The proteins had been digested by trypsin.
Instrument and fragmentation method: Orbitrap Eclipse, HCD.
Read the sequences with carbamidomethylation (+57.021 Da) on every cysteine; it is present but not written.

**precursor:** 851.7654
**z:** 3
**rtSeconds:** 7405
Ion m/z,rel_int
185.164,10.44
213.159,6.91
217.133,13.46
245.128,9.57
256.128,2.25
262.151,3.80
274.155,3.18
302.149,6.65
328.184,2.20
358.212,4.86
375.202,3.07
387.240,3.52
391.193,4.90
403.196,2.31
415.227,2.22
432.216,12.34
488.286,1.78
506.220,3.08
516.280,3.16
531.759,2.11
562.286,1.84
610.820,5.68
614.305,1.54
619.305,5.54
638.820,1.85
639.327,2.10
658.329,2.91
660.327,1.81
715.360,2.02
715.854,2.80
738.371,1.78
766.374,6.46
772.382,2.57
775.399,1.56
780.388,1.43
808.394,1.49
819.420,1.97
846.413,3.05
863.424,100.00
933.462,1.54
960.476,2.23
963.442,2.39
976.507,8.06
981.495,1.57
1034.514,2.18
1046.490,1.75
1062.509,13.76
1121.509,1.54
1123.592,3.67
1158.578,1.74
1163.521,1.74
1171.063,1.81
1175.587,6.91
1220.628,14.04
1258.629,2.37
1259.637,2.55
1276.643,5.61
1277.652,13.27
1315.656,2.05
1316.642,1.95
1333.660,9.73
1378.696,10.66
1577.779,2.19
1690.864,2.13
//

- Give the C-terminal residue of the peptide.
  Arginine [R].

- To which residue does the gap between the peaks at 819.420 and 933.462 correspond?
  The interval measures 114.042 and matches asparagine (N), residue mass 114.043.

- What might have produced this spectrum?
  VLDSFKENEITGPFLPFLDESR
Reliability: near certain, 99%

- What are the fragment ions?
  [(262.15, "y2 +SR"), (391.19, "y3 +E"), (506.22, "y4 +D"), (619.31, "y5 +L"), (766.37, "y6 +F"), (863.42, "y7 +P"), (432.22, "y7++"), (976.51, "y8 +L"), (1220.63, "y10 +PF"), (610.82, "y10++"), (1277.65, "y11 +G"), (639.33, "y11++"), (1378.70, "y12 +T"), (1171.06, "y20++"), (213.16, "b2 +VL"), (328.18, "b3 +D"), (562.29, "b5 +SF"), (819.42, "b7 +KE"), (933.46, "b8 +N"), (1062.51, "b9 +E"), (531.76, "b9++"), (1175.59, "b10 +I"), (1276.64, "b11 +T"), (638.82, "b11++"), (1333.66, "b12 +G"), (715.85, "b13++ +P"), (1577.78, "b14 +F"), (1690.86, "b15 +L"), (245.13, "y2-NH3"), (1158.58, "b10-NH3"), (1258.63, "b11-H2O"), (1315.66, "b12-H2O"), (1316.64, "b12-NH3"), (658.33, "b12-H2O++"), (780.39, "b14-H2O++"), (185.16, "a2"), (1034.51, "a9"), (256.13, "internal TGP"), (302.15, "internal GPF"), (358.21, "internal PFL"), (403.20, "internal TGPF"), (1259.64, "b11-H2O isotope")]